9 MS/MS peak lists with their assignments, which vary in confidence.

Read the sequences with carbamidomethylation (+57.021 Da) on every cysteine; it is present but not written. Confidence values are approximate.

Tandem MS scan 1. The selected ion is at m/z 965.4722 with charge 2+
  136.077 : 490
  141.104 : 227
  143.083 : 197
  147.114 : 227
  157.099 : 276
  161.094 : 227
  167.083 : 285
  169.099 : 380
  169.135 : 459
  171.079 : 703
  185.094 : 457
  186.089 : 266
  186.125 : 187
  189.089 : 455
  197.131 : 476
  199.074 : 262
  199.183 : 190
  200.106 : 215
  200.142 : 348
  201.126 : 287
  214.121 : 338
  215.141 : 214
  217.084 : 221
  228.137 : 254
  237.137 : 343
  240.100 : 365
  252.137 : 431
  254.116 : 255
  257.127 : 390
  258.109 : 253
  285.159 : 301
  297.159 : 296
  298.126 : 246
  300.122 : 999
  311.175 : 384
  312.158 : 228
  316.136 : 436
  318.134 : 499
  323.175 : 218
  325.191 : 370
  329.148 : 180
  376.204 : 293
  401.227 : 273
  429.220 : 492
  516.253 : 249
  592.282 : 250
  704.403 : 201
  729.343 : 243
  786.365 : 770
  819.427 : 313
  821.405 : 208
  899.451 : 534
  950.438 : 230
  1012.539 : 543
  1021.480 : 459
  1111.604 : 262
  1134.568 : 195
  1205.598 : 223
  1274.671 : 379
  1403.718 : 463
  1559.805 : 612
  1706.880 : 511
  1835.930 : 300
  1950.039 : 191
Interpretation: none found

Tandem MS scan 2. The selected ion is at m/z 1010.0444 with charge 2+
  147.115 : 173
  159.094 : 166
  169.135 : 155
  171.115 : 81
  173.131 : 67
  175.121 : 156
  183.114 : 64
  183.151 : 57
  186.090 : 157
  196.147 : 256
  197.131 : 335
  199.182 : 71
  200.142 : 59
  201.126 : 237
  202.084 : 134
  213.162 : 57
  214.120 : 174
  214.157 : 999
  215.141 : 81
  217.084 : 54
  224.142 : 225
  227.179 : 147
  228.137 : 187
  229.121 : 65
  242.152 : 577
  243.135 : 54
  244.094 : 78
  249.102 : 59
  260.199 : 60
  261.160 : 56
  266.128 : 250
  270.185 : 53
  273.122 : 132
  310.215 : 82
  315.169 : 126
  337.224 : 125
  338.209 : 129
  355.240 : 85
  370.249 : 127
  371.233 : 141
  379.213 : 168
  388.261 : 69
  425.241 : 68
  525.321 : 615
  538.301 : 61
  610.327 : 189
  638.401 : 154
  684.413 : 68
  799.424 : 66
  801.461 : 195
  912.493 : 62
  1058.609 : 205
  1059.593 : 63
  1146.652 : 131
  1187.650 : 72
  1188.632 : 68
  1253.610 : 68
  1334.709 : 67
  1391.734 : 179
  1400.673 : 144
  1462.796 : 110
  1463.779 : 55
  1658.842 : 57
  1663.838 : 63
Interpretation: QIISNAGFEGSIYIHQIK as its M+1 isotope - probable
Modifications: none
Formula: C92H144N24O27
Calculated monoisotopic mass: 2017.0633 Da
Ions assigned:
* 147.115 = y1
* 260.199 = y2
* 388.261 = y3
* 525.321 = y4
* 638.401 = y5
* 801.461 = y6
* 1058.609 = y9
* 1187.650 = y10
* 1334.709 = y11
* 1391.734 = y12
* 1462.796 = y13
* 1663.838 = y15
* 242.152 = b2
* 355.240 = b3
* 370.249 = y3-H2O
* 371.233 = y3-NH3
* 224.142 = b2-H2O
* 337.224 = b3-H2O
* 338.209 = b3-NH3
* 425.241 = b4-NH3
* 538.301 = b5-H2O
* 610.327 = b6-NH3
* 214.157 = a2
* 173.131 = int(IS-CO)
* 183.114 = int(IS-H2O)
* 186.090 = int(NA)
* 199.182 = int(II-CO)
* 201.126 = int(IS)
* 202.084 = int(SN)
* 227.179 = int(II)
* 266.128 = int(HQ)
* 273.122 = int(SNA)
* 315.169 = int(ISN)
* 379.213 = int(IHQ)
* 1463.779 = y13 isotope

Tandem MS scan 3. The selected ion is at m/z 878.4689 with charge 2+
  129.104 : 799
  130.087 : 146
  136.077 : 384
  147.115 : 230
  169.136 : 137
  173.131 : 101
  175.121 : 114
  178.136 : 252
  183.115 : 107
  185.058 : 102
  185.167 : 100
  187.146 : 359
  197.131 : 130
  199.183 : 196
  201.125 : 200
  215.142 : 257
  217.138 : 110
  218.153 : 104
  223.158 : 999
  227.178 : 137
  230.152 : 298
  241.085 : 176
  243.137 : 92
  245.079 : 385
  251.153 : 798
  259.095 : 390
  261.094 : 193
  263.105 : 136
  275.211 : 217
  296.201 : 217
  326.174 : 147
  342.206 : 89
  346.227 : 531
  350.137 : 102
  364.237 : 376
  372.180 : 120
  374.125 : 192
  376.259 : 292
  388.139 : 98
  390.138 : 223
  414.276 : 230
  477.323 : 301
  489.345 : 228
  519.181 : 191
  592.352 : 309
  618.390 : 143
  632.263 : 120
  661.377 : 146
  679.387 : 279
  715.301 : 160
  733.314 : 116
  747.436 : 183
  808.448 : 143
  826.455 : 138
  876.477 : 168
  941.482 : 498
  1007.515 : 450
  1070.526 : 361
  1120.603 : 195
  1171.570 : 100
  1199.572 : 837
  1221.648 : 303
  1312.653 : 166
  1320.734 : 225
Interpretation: no confident match

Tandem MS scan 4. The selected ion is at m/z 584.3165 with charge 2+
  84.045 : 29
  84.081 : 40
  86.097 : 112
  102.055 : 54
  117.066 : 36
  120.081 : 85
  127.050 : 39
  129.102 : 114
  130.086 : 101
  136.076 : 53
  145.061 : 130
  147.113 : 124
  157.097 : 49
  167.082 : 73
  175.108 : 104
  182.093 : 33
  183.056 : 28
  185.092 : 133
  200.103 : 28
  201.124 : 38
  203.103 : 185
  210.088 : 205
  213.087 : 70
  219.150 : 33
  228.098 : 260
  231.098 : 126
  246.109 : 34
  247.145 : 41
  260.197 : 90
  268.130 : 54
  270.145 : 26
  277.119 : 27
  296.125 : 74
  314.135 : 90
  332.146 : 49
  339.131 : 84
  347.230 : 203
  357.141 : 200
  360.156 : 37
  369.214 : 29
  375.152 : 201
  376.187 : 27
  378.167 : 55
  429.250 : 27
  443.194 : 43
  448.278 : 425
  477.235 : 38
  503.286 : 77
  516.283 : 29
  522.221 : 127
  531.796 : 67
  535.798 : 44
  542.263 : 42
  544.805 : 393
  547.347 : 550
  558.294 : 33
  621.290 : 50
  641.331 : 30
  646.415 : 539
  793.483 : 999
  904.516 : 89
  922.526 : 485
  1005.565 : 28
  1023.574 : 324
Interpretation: (ac)-TTEFVVTSLK as its M+1 isotope - probable
Modifications: acetylation on the N-terminus
Formula: C53H87N11O18
Calculated monoisotopic mass: 1165.6231 Da
Ions assigned:
* 147.113 = y1
* 260.197 = y2
* 347.230 = y3
* 448.278 = y4
* 547.347 = y5
* 646.415 = y6
* 793.483 = y7
* 922.526 = y8
* 1023.574 = y9
* 129.102 = y1-H2O
* 130.086 = y1-NH3
* 904.516 = y8-H2O
* 1005.565 = y9-H2O
* 503.286 = y9-H2O²⁺
* 201.124 = int(VT)
* 203.103 = int(TE-CO)
* 213.087 = int(TE-H2O)
* 219.150 = int(FV-CO)
* 231.098 = int(TE)
* 247.145 = int(FV)
* 277.119 = int(EF)
* 360.156 = int(TEF-H2O)
* 376.187 = int(EFV)
* 378.167 = int(TEF)
* 477.235 = int(TEFV)
* 84.045 = Imm-E-H2O
* 84.081 = Imm-K-NH3
* 86.097 = Imm-L/I
* 102.055 = Imm-E
* 120.081 = Imm-F

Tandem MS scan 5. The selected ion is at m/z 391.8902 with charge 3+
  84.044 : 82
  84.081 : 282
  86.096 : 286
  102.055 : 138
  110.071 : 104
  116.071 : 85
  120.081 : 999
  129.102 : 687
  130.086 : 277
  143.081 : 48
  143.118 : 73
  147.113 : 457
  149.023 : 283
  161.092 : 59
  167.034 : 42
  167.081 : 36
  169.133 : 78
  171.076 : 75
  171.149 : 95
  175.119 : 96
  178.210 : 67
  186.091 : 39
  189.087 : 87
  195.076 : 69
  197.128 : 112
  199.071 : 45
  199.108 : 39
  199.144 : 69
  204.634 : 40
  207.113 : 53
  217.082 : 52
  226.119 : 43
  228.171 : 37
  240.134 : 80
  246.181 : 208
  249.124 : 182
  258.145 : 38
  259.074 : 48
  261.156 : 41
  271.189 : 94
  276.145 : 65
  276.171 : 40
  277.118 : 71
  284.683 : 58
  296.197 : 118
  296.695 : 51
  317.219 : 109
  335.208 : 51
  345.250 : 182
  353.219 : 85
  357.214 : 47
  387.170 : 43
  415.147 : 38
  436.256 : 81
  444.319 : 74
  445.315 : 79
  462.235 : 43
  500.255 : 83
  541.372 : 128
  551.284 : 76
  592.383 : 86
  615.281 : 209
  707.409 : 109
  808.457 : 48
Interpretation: EM(ox)KLDPVVVK - secure
Modifications: oxidation on M2
Formula: C52H92N12O16S
Calculated monoisotopic mass: 1172.6475 Da
Ions assigned:
* 147.113 = y1
* 246.181 = y2
* 345.250 = y3
* 444.319 = y4
* 541.372 = y5
* 271.189 = y5²⁺
* 129.102 = y1-H2O
* 130.086 = y1-NH3
* 228.171 = y2-H2O
* 259.074 = b2-H2O
* 387.170 = b3-H2O
* 500.255 = b4-H2O
* 615.281 = b5-H2O
* 102.055 = a1
* 296.197 = int(PVV)
* 357.214 = int(KLD)
* 84.044 = Imm-E-H2O
* 84.081 = Imm-K-NH3
* 86.096 = Imm-L/I

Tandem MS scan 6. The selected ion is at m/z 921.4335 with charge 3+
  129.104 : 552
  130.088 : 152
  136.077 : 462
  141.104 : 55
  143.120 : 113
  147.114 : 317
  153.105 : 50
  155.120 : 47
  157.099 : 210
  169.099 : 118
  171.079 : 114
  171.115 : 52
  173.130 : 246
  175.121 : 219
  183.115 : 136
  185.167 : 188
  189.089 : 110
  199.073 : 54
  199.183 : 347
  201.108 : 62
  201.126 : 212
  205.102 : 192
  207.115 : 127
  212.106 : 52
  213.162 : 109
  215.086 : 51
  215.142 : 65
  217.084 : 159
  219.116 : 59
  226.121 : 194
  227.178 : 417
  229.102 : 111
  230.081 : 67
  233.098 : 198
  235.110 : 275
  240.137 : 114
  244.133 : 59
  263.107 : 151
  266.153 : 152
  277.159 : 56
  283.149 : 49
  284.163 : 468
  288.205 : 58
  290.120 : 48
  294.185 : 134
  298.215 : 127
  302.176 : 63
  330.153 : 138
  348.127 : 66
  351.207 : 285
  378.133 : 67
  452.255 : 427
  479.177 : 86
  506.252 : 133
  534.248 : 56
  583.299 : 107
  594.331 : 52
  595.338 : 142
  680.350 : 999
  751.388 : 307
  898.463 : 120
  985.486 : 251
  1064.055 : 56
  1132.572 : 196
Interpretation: ISTMTDFDFN(deam)KESLFSFAPMTGFK - uncertain; else ISTMTDFDFNKESLFSFAPMTGFK as its M+1 isotope - outside chance
A deamidated peptide is hard to tell from a heavier isotope of the unmodified one.
Ions assigned under the best match:
* 147.114 = y1
* 294.185 = y2
* 351.207 = y3
* 452.255 = y4
* 583.299 = y5
* 680.350 = y6
* 751.388 = y7
* 898.463 = y8
* 985.486 = y9
* 1132.572 = y10
* 201.126 = b2
* 302.176 = b3
* 129.104 = y1-H2O
* 130.088 = y1-NH3
* 277.159 = y2-NH3
* 283.149 = y5-H2O²⁺
* 183.115 = b2-H2O
* 284.163 = b3-H2O
* 173.130 = a2
* 141.104 = int(AP-CO)
* 169.099 = int(AP)
* 171.079 = int(ST-H2O)
* 189.089 = int(ST)
* 199.073 = int(TD-H2O)
* 201.108 = int(PM-CO)
* 205.102 = int(GF)
* 207.115 = int(FS-CO)
* 215.086 = int(TM-H2O)
* 217.084 = int(TD)
* 219.116 = int(FA)
* 229.102 = int(PM)
* 233.098 = int(TM)
* 235.110 = int(FS)
* 244.133 = int(N(deam)K)
* 263.107 = int(DF)
* 290.120 = int(MTG)
* 330.153 = int(PMT)
* 348.127 = int(MTD)
* 378.133 = int(DFD)
* 479.177 = int(TDFD)
* 534.248 = int(PMTGF)

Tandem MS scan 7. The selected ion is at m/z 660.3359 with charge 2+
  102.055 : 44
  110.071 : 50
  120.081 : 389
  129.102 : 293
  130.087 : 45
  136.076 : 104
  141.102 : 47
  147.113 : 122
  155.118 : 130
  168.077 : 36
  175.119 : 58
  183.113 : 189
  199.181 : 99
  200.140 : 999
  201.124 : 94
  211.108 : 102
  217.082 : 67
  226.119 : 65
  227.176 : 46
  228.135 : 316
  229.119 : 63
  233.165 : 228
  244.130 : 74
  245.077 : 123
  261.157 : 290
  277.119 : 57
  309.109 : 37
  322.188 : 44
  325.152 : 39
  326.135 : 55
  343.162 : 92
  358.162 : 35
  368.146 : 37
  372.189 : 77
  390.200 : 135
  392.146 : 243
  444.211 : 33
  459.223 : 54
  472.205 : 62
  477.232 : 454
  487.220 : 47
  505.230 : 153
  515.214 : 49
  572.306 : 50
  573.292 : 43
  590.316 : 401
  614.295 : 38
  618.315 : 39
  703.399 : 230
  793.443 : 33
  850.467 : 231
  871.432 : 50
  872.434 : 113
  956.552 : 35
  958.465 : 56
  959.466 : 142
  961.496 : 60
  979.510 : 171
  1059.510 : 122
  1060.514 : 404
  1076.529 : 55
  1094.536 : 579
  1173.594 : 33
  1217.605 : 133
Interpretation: KNEKNDIN(deam)TNK as its M+1 isotope - favoured; else KNEKNDINTN(deam)K as its M+1 isotope - outside chance; else KNEKN(deam)DINTNK as its M+1 isotope - outside chance
The site of the modification is ambiguous.
Ions assigned under the best match:
* 147.113 = y1
* 261.157 = y2
* 477.232 = y4
* 590.316 = y5
* 1076.529 = y9
* 372.189 = b3
* 129.102 = y1-H2O
* 130.087 = y1-NH3
* 244.130 = y2-NH3
* 459.223 = y4-H2O
* 572.306 = y5-H2O
* 573.292 = y5-NH3
* 226.119 = b2-NH3
* 343.162 = int(NDI)
* 444.211 = int(IN(deam)TN)
* 487.220 = int(EKND)
* 102.055 = Imm-E

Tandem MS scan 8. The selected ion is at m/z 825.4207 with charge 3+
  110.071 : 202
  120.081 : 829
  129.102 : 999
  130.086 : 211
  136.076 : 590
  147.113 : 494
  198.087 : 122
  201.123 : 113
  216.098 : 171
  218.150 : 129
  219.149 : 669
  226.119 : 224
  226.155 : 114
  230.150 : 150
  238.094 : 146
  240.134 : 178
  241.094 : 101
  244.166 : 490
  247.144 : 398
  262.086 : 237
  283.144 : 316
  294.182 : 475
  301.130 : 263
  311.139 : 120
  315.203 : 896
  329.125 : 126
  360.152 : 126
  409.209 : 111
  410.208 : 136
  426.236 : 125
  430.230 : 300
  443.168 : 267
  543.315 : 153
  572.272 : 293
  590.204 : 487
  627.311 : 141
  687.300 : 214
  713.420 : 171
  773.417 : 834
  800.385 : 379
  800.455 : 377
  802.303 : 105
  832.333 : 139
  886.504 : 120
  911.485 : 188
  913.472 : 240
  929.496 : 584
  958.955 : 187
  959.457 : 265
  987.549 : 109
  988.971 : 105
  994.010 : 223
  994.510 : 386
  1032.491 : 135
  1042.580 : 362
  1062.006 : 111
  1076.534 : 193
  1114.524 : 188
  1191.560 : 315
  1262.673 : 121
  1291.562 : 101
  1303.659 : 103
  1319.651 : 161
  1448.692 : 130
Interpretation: (ac)-TNTKPQSIIEKDYIIDYDFK as its M+1 isotope - uncertain; else (ac)-TN(deam)TKPQSIIEKDYIIDYDFK - outside chance
Ions assigned under the best match:
* 147.113 = y1
* 294.182 = y2
* 409.209 = y3
* 572.272 = y4
* 687.300 = y5
* 800.385 = y6
* 913.472 = y7
* 1076.534 = y8
* 1191.560 = y9
* 1319.651 = y10
* 1448.692 = y11
* 994.010 = y16²⁺
* 129.102 = y1-H2O
* 130.086 = y1-NH3
* 426.236 = int(PQSI)
* 120.081 = Imm-F
* 136.076 = Imm-Y
* 994.510 = y16²⁺ isotope

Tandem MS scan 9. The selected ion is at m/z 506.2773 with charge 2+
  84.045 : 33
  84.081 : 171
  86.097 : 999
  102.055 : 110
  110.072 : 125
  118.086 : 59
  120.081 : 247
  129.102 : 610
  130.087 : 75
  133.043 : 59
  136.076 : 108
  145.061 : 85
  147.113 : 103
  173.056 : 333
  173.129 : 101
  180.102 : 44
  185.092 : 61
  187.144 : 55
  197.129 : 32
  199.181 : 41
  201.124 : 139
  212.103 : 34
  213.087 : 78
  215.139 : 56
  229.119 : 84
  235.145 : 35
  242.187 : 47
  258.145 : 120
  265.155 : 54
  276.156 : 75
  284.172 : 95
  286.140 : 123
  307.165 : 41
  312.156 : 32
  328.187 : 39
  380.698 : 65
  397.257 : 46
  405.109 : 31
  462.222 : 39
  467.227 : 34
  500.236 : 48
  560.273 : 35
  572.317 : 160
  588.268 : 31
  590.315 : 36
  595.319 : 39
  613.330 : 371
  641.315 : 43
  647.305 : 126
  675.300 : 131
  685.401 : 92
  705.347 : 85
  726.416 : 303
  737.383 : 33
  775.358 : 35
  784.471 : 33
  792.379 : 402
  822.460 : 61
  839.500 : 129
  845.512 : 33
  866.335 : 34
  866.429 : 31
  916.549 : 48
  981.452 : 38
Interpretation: (ac)-EIISELHK as its M+1 isotope - probable
Modifications: acetylation on the N-terminus
Formula: C45H75N11O15
Calculated monoisotopic mass: 1009.5444 Da
Ions assigned:
* 147.113 = y1
* 284.172 = y2
* 397.257 = y3
* 613.330 = y5
* 726.416 = y6
* 839.500 = y7
* 129.102 = y1-H2O
* 130.087 = y1-NH3
* 595.319 = y5-H2O
* 467.227 = int(SELH)
* 84.045 = Imm-E-H2O
* 84.081 = Imm-K-NH3
* 86.097 = Imm-L/I
* 102.055 = Imm-E
* 110.072 = Imm-H

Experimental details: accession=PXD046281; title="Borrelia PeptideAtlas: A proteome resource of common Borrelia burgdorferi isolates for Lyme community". This sample is of Borreliella burgdorferi origin. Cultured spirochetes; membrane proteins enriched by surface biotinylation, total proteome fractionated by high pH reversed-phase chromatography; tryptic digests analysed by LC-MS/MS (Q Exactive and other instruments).